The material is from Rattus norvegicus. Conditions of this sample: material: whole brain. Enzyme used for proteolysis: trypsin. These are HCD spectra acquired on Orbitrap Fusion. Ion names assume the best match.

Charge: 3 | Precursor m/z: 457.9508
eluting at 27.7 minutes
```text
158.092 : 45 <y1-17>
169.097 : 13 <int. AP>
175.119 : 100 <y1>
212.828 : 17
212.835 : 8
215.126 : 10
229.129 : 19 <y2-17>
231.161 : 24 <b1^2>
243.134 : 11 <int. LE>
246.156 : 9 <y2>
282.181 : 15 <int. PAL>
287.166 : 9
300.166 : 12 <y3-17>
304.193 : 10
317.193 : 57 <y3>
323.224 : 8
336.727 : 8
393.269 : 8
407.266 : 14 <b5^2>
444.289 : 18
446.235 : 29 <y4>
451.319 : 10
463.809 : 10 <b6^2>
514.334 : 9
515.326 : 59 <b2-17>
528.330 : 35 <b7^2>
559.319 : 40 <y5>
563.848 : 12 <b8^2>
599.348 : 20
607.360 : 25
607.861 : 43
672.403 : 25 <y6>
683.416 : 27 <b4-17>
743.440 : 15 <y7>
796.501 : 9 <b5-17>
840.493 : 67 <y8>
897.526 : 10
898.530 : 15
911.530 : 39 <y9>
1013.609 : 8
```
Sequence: [TMTpro]-RAPALLEAAR 99%
Modifications: a TMTpro tag on the N-terminus
Explained intensity: 74%
Neutral mass: 1370.831 Da
Residues the ladder does not order: none